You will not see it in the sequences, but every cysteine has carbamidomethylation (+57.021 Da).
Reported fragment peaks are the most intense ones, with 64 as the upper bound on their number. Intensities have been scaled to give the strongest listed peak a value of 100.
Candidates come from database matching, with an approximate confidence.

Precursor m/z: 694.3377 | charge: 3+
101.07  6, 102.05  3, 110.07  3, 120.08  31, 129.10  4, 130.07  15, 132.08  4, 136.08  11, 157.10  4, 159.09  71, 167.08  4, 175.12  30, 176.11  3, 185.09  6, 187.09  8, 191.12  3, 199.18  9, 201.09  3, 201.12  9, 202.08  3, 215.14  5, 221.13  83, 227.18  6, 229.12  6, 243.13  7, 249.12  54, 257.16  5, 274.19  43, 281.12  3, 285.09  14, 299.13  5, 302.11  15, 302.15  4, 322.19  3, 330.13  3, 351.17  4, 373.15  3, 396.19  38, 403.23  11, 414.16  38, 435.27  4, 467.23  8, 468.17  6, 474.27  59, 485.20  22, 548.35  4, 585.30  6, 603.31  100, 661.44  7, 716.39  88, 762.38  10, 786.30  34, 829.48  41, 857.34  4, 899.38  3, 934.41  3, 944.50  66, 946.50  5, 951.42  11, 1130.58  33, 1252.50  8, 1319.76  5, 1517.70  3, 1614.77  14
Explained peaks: [(175.12, "y1"), (274.19, "y2"), (403.23, "y3"), (474.27, "y4"), (603.31, "y5"), (716.39, "y6"), (829.48, "y7"), (944.50, "y8"), (1130.58, "y9"), (1614.77, "y14"), (249.12, "b2"), (396.19, "b3"), (951.42, "b9"), (257.16, "y2-17"), (585.30, "y5-18"), (221.13, "a2"), (157.10, "internal PS-28"), (167.08, "internal PS-18"), (185.09, "internal PS"), (199.18, "internal LL-28"), (201.09, "internal EA"), (201.12, "internal DL-28"), (202.08, "internal SN"), (215.14, "internal LE-28"), (227.18, "internal LL"), (229.12, "internal DL"), (243.13, "internal LE"), (281.12, "internal PSN-18"), (299.13, "internal PSN"), (302.11, "internal WD"), (330.13, "internal EAE"), (373.15, "internal DAW"), (414.16, "internal PSND"), (485.20, "internal PSNDA"), (102.05, "immonium E"), (120.08, "immonium F"), (159.09, "immonium W")]
What it could be:
#1 TFFAPSNDAWDLLEAEVR [99%]
Formula: C95H137N23O30 | Calculated monoisotopic mass: 2079.9902 Da | Explained intensity: 83% | Cleavages seen: 12 of 17 | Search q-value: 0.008 | Taxon: Danio rerio | Observed mass: 2079.991 Da | Cleavage: one end was not made by the enzyme

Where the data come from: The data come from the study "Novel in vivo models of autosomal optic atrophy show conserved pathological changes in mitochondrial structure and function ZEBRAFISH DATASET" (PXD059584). The specimen is from Danio rerio. enzyme=trypsin. Recorded on Q Exactive. Fragment peaks have been charge-reduced to 1+ wherever their charge could be determined.